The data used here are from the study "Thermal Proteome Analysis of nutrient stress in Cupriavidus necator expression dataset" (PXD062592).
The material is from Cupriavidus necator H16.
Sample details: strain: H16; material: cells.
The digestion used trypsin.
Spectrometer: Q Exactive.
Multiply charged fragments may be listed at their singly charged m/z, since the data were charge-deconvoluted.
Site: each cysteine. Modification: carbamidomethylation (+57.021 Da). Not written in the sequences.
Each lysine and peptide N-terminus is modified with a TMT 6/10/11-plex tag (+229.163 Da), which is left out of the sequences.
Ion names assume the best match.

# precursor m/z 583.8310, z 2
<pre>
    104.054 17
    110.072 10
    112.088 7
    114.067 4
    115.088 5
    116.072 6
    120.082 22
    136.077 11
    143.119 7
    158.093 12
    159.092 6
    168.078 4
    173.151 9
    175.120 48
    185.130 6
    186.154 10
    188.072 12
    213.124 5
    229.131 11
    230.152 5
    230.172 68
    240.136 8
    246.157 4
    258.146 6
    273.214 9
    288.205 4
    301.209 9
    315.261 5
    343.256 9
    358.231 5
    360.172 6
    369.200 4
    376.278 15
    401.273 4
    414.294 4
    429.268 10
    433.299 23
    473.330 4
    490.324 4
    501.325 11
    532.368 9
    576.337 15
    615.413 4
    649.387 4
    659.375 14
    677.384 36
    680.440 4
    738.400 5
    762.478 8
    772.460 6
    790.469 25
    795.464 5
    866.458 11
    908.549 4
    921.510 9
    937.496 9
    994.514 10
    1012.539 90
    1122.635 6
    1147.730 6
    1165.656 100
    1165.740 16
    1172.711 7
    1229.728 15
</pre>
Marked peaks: 175.120 y1 +R; 246.157 y2 +A; 738.400 y6; 866.458 y8 +GA; 301.209 b1 +A; 358.231 b2 +G; 429.268 b3 +A; 576.337 b4 +F; 677.384 b5 +T; 790.469 b6 +L; 921.510 b7 +M; 158.093 y1-NH3; 229.131 y2-NH3; 360.172 y3-NH3; 659.375 b5-H2O; 772.460 b6-H2O; 273.214 a1; 401.273 a3; 649.387 a5; 762.478 a6; 104.054 immonium M; 112.088 immonium R-NH3; 120.082 immonium F; 230.172 cleaved tag
Proposed peptide: AGAFTLMAR
Match probability: 0.99
Theoretical neutral mass: 1165.6481 Da; Mass error: -0.5 ppm; Share of listed intensity explained: 43%; Cleavages seen: 8 of 8; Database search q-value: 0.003; Protein: Acyl-CoA dehydrogenase (H16_B2555, Q0JY37); Location: 162-170; Measured neutral mass: 1165.647 Da; Order taken from the database: none